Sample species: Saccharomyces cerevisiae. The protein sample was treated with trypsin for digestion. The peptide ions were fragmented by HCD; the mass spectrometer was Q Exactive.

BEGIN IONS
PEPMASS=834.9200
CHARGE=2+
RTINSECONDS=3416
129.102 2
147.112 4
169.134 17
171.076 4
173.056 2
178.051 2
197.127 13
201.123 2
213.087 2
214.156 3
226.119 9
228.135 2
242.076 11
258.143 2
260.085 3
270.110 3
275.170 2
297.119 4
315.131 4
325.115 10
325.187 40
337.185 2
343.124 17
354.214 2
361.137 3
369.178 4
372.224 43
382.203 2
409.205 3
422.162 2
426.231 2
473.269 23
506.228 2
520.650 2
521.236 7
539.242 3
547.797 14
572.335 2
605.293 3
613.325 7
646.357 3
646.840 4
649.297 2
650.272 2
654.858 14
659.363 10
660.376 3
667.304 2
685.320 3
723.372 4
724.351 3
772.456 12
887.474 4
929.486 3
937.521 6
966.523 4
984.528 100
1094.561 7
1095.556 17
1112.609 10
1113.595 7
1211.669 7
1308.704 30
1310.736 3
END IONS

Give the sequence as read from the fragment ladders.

Precursor m/z = 834.9200, charge = 2+, neutral mass = 1667.825 Da.

The y ions, taken from the C-terminus, build up from water plus a proton (19.018):
y1 147.112: +128.094 = K
y2 275.170: +128.058 = Q
y3 372.224: +97.054 = P
y4 473.269: +101.045 = T
y5 572.335: +99.066 = V
y6 659.363: +87.028 = S
y7 772.456: +113.093 = L/I
y8 887.474: +115.018 = D
y9 984.528: +97.054 = P
y11 1211.669: +227.141 = a gap that could be A + R, or L/I + N, or Q + V
y12 1308.704: +97.035 = P
How far from the last y ion to MH+? 360.13 = a gap, not read here

Take a proton (1.007) as the start and read the b series from the N-terminus:
b2 173.056: +172.049 = a gap that could be D + G
b3 260.085: +87.029 = S
b4 361.137: +101.052 = T
b(n) 685.320: +324.183 = a gap, not read here

Sequence with mass gaps: {172.049}STP{227.141}PDLSVTPQK. Read L as L or I.

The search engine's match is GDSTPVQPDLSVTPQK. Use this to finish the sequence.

GD weighs 172.048, for the gap of 172.049.
VQ weighs 227.127, for the gap of 227.141.
Peptide mass: 1667.837 Da (calculated).

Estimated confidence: confident
Assigned peaks:
984.528 y(9)
372.224 y(3)
325.187 internal PVQ
1308.704 y(12)
473.269 y(4)
343.124 b(4)-H2O
169.134 internal PV-CO
1095.556 y(10)-NH3
547.797 y(10)-H2O++
654.858 y(12)++
197.127 internal PV
772.456 y(7)
242.076 b(3)-H2O
1112.609 y(10)
659.363 y(6)
226.119 internal QP
1211.669 y(11)
1094.561 y(10)-H2O
147.112 y(1)
966.523 y(9)-H2O
887.474 y(8)
539.242 b(6)-H2O
260.085 b(3)
361.137 b(4)
685.320 b(7)
646.357 y(12)-NH3++
572.335 y(5)
426.231 internal TPVQ
667.304 b(7)-H2O
275.170 y(2)
173.056 b(2)
258.143 y(2)-NH3
228.135 internal VQ
213.087 internal PD
129.102 y(1)-H2O
354.214 y(3)-H2O
201.123 internal LS